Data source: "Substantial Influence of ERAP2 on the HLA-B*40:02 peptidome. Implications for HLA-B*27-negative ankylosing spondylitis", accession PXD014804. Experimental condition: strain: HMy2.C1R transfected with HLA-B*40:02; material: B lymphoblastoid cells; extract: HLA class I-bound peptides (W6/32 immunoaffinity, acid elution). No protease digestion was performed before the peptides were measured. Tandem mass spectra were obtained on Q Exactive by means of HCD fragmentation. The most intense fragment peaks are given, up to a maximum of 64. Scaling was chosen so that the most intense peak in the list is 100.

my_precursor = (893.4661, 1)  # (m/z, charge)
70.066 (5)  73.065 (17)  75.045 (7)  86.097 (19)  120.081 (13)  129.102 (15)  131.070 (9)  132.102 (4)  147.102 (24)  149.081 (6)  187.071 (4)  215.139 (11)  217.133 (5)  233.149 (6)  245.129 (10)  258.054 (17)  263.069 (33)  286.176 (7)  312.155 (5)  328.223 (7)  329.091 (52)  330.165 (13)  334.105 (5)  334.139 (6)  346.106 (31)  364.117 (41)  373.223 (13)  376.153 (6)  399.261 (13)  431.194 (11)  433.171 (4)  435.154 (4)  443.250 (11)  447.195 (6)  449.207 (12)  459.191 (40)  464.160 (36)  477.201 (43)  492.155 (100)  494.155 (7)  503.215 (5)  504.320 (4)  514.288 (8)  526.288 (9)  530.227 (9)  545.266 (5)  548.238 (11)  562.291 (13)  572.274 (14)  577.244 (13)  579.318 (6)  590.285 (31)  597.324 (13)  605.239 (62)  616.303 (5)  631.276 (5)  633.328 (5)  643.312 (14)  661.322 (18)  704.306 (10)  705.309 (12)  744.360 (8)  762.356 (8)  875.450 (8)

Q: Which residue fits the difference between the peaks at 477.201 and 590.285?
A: The distance between the peaks is 113.084, which fits the residue mass of leucine or isoleucine (L/I), 113.084.

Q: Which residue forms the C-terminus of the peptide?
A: L/I = leucine or isoleucine.

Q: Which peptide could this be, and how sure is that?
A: M(+15.99)DTLLATL, near certain

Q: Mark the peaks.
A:
132.102,y(1)
233.149,y(2)
263.069,b(2)
364.117,b(3)
477.201,b(4)
590.285,b(5)
661.322,b(6)
215.139,y(2)-H2O
286.176,y(3)-H2O
399.261,y(4)-H2O
459.191,b(4)-H2O
526.288,b(5)-CH4SO
572.274,b(5)-H2O
597.324,b(6)-CH4SO
643.312,b(6)-H2O
744.360,b(7)-H2O
449.207,a(4)
562.291,a(5)
633.328,a(6)
875.450,precursor-H2O
312.155,internal-DTL-H2O
328.223,internal-TLL
330.165,internal-DTL
443.250,internal-DTLL
86.097,Imm-L/I